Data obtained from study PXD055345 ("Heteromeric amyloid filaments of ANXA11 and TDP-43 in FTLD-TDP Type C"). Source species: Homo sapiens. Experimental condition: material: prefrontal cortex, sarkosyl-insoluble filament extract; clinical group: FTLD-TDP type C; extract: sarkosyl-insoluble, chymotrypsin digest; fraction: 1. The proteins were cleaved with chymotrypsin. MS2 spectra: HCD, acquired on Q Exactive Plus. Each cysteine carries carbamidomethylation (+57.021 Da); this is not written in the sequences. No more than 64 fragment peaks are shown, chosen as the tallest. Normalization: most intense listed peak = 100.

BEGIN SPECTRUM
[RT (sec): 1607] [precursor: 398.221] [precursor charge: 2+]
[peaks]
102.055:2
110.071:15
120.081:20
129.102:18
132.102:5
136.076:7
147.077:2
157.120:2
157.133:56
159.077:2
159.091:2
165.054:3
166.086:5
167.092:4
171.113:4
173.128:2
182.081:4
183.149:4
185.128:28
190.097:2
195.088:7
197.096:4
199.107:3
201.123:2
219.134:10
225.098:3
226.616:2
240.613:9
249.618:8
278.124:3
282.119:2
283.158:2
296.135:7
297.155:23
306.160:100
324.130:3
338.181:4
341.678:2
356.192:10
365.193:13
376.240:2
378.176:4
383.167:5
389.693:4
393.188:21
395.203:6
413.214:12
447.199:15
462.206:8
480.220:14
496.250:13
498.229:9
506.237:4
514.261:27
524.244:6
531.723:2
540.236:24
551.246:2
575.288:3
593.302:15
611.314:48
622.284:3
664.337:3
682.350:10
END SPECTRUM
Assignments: [(132.102, "y1+"), (219.134, "y2+"), (356.192, "y3+"), (413.214, "y4+"), (514.261, "y5+"), (611.314, "y6+"), (306.160, "y6++"), (682.350, "y7+"), (341.678, "y7++"), (185.128, "b2+"), (664.337, "b7+"), (201.123, "y2-H2O+"), (338.181, "y3-H2O+"), (395.203, "y4-H2O+"), (496.250, "y5-H2O+"), (593.302, "y6-H2O+"), (297.155, "y6-H2O++"), (157.133, "a2+"), (159.077, "TG internal"), (167.092, "GH-CO internal"), (171.113, "PT-CO internal"), (195.088, "GH internal"), (199.107, "PT internal"), (225.098, "HS internal"), (278.124, "TGH-H2O internal"), (282.119, "GHS internal"), (296.135, "TGH internal"), (383.167, "TGHS internal"), (393.188, "PTGH internal"), (480.220, "PTGHS internal"), (110.071, "imm H")]
Assignment: IAPTGHSL (prob. 0.99)
Mods: none
Measured neutral mass: 794.427 Da
Residues whose order the peaks leave open: none